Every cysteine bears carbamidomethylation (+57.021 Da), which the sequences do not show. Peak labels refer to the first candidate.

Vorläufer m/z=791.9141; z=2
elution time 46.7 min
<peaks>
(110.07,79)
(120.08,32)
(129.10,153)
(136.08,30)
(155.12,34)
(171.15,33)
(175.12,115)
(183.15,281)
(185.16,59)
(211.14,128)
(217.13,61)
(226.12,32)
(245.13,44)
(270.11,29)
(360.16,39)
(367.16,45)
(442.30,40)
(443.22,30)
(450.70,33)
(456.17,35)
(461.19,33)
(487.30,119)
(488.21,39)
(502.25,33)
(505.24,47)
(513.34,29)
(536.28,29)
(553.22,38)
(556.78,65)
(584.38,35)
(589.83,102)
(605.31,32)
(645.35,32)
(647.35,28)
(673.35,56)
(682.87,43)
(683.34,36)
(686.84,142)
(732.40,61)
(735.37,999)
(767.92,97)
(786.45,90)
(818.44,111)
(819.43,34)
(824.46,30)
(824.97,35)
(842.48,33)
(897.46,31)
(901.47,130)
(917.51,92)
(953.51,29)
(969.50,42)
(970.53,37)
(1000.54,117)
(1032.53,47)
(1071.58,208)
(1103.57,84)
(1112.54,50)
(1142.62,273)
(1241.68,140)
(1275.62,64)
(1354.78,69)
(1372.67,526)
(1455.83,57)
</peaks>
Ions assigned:
- y1, 175.12
- a2, 183.15
- b2, 211.14
- internal PGD, 270.11
- internal PPGD, 367.16
- internal PGDAD, 456.17
- y5-17, 488.21
- y5, 505.24
- internal PPGDAD, 553.22
- y14^2, 686.84
- y15^2, 735.37
- y8, 818.44
- y9, 917.51
- y10, 1032.53
- y11, 1103.57
- y13, 1275.62
- y14, 1372.67
Potential peptides:
1. LPPGDADVSLLSGGER [fairly high]
Modified residues: none
Monoisotopic mass: 1581.7999 Da
Explained intensity: 49%
Protein's organism: Frankia alni
Precursor neutral mass: 1581.814 Da

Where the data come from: The sample was prepared from Frankia alni ACN14a. Sample conditions: strain: ACN14a. Protease for the digest: trypsin. Which instrument? Q Exactive.